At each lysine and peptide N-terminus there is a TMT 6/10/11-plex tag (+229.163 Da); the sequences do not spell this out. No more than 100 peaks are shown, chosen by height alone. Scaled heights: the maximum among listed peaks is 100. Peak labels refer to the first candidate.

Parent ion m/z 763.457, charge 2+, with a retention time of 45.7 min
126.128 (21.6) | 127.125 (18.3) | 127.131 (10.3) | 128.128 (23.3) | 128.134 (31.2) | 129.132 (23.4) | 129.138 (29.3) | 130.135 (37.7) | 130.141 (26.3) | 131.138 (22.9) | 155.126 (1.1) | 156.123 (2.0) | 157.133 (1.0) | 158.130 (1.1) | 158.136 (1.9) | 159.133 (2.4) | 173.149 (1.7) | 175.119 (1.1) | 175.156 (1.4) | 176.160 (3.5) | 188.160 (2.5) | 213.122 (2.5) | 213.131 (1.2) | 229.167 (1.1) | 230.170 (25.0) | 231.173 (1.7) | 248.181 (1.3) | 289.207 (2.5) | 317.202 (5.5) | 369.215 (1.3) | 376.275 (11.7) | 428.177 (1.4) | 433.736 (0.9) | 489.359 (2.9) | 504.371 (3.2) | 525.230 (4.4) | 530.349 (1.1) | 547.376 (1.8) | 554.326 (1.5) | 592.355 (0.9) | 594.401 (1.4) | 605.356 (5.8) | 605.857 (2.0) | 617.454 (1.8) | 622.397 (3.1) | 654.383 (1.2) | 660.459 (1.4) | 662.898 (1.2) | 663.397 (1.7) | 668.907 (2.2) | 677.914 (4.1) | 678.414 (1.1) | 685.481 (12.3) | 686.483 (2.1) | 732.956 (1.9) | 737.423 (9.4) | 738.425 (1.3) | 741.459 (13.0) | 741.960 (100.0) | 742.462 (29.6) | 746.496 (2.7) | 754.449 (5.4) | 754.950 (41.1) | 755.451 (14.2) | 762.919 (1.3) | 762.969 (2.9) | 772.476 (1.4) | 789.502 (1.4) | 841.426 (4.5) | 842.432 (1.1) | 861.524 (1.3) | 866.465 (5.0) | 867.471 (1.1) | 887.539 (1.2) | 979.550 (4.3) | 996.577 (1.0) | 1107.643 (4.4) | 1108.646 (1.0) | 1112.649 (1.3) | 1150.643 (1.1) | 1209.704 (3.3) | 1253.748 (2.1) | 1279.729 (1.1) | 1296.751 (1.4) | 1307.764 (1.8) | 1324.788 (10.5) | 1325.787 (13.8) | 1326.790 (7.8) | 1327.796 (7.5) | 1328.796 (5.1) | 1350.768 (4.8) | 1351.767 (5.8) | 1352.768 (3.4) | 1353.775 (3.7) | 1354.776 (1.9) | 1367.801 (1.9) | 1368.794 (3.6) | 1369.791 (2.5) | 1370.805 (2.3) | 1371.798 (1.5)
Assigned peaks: 376.275 is y1; 489.359 is y2; 685.481 is y4; 887.539 is y6; 1112.649 is y8; 1209.704 is y9; 605.356 is y9^2; 317.202 is b1; 841.426 is b6; 289.207 is a1; 754.449 is precursor-H2O^2; 428.177 is int PQSD; 525.230 is int PPQSD; 230.170 is intact tag; 126.128 is tag reporter; 127.125 is tag reporter; 127.131 is tag reporter; 128.128 is tag reporter; 128.134 is tag reporter; 129.132 is tag reporter; 129.138 is tag reporter; 130.135 is tag reporter; 130.141 is tag reporter; 131.138 is tag reporter; 231.173 is intact tag M+1; 605.857 is y9^2 M+1; 686.483 is y4 M+1; 842.432 is b6 M+1
Top hit: SPPQSDPVLK
Posterior probability: 99%
Molecular formula: C63[13C]8H118N14[15N]2O20
Calculated monoisotopic mass: 1524.8917 Da
Backbone bonds with an ion: 6 of 9
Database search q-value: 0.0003
From protein: Glyoxalase domain-containing protein 4 (GLOD4, K9KCF1)
Order not fixed by the main ion series: P3-Q4, S5-D6, P7-V8

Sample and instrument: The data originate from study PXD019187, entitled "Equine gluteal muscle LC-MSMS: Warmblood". The specimen is from Equus caballus. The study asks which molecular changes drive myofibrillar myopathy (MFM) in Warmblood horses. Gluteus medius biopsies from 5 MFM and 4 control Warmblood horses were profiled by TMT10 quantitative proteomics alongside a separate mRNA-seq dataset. Recorded for this sample: strain: Warmblood; material: gluteus medius muscle; mixed groups: myofibrillar myopathy and control horses in one TMT10 set; extract: RIPA buffer protein extract, tryptic peptides. Digestion enzyme: trypsin. Instrument = Q Exactive HF.